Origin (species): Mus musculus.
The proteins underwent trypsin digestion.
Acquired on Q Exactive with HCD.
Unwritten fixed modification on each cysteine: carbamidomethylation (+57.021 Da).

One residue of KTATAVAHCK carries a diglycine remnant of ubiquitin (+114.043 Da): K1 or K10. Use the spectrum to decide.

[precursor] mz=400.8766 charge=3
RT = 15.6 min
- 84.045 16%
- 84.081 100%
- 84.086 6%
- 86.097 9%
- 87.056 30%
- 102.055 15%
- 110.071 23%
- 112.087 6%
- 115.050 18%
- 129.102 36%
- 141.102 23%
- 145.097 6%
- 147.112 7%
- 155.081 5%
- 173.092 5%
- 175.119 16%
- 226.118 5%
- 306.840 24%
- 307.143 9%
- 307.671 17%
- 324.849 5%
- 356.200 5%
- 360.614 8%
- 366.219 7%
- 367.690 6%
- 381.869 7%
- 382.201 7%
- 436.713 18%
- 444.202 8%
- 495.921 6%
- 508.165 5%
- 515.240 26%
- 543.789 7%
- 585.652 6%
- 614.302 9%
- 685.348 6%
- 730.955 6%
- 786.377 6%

ion(s): y2 at 307.143, y4 at 515.240 and y5 at 614.302 | fits: K1 | does not fit: K10. With the modification at K1, the peptide reads K[+114.0429]TATAVAHCK.

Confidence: 99%
Peak annotations: 147.11 y1 +K, 307.14 y2 +C, 444.20 y3 +H, 515.24 y4 +A, 614.30 y5 +V, 685.35 y6 +A, 129.10 y1-H2O, 84.08 imm(K-NH3), 110.07 imm(H)